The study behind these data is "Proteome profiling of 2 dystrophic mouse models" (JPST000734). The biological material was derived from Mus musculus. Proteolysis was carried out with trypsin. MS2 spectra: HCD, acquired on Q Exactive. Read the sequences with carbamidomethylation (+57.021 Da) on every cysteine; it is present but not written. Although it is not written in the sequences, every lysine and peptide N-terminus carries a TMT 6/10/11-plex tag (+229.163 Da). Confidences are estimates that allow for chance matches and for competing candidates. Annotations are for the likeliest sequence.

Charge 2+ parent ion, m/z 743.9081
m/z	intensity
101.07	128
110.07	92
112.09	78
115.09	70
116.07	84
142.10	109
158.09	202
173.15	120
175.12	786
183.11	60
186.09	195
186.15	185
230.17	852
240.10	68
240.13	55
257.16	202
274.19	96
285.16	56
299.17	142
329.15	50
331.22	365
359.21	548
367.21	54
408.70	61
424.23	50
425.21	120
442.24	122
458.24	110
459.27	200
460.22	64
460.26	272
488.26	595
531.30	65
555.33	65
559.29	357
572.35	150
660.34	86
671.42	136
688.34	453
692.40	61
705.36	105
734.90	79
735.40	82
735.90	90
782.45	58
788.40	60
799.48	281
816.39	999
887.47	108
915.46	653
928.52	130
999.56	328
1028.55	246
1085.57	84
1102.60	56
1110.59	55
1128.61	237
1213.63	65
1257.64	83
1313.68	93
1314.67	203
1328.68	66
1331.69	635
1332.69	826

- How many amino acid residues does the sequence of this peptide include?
  Residue count: 11.

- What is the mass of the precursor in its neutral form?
  1485.802 Da, obtained as 2 × (m/z − 1.00728).

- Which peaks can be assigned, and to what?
  Q immonium	101.07
R-17 immonium	112.09
y1-17	158.09
y1	175.12
int GQ	186.09
intact tag	230.17
y2-17	257.16
y2	274.19
int GQV	285.16
int IGQ	299.17
int AEQ	329.15
a1	331.22
b1	359.21
y4-17	442.24
y4	459.27
a2	460.26
b2	488.26
a3	531.30
y5-17	555.33
b3	559.29
y5	572.35
a4	660.34
y6	671.42
b4	688.34
precursor-18^2	734.90
precursor-17^2	735.40
precursor-17^2 13C	735.90
y7-17	782.45
a5	788.40
y7	799.48
b5	816.39
a6	887.47
b6	915.46
y8	928.52
y9	999.56
b7	1028.55
b8	1085.57
y10-18	1110.59
y10	1128.61
b9	1213.63

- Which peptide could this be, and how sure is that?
  EEAEQVIGQVR, 99%

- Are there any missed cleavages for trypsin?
  No missed cleavages.

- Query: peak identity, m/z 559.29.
  The peak at m/z 559.29 belongs to b3, i.e. the first 3 residues (EEA), charge 1+.